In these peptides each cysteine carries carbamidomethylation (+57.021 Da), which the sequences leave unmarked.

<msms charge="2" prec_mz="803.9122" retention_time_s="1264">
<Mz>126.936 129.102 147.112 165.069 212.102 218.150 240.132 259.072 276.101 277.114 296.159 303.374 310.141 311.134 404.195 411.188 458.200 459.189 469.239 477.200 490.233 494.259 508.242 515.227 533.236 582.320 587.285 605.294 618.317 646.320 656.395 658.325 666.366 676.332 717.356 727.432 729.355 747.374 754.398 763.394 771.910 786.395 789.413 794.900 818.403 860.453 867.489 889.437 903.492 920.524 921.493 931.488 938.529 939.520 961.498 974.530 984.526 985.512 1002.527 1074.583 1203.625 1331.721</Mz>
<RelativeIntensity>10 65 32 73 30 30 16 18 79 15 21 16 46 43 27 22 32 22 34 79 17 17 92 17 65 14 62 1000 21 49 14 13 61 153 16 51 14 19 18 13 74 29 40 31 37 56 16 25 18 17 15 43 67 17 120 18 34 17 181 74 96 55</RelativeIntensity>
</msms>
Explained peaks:
y1-18	129.102
y1	147.112
b2-64	212.102
b2-17	259.072
b2	276.101
internal PPT	296.159
y2	310.141
b3	404.195
y3	411.188
internal PPTM[Dioxidation]	459.189
b4-64	469.239
y4-18	490.233
y4	508.242
b4-18	515.227
b4	533.236
b5-64	582.320
y5-18	587.285
y5	605.294
b5	646.320
y6-18	658.325
y12^2	666.366
y6	676.332
b6-18	729.355
b6	747.374
precursor-64^2	771.910
y7	789.413
precursor-18^2	794.900
b7	818.403
y8	860.453
b8-64	867.489
a8	903.492
b8	931.488
b9-64	938.529
y9	961.498
a9	974.530
b9	1002.527
y10	1074.583
y11	1203.625
y12	1331.721
Ranking: {"M[Oxidation]QKEITALAPPTM[Dioxidation]K": "probable, 90%"}
Modifications: oxidation on M1 and dioxidation on M13; Elemental formula: C68H119N17O23S2; Precursor error: -0.5 ppm; Bonds covered: 12 of 13; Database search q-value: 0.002

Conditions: The digesting enzyme was trypsin. Fragmentation type: HCD.